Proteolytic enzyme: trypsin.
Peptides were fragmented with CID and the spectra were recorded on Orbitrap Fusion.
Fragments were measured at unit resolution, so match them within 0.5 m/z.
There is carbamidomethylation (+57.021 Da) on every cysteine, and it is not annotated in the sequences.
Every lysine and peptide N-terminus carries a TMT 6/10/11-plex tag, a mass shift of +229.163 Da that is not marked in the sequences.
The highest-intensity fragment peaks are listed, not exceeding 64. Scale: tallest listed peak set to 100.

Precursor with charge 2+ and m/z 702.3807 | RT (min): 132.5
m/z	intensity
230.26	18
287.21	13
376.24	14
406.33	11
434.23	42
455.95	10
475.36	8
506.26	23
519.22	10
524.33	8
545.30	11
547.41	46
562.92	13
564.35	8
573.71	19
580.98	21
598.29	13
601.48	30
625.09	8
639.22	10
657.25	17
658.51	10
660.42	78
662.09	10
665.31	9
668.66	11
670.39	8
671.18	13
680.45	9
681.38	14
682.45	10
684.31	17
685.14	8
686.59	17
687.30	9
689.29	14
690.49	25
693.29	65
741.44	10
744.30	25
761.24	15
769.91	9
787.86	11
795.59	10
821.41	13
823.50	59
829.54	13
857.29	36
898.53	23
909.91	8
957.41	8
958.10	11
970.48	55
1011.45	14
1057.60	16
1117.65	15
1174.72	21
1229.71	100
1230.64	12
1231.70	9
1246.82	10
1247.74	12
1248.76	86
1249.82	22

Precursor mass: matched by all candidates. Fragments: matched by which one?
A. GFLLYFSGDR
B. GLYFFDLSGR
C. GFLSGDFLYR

Option A, GFLLYFSGDR. b and y ion matches: 12 for A, 6 for B and 9 for C.

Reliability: confident, 99%
Peak identities:
744.30	y6
857.29	y7
970.48	y8
1117.65	y9
287.21	b1
547.41	b3
660.42	b4
823.50	b5
1057.60	b7
1229.71	b9
564.35	y5-NH3
406.33	a2
434.23	y4 or b2
693.29	parent-H2O^2+
1230.64	b9 iso1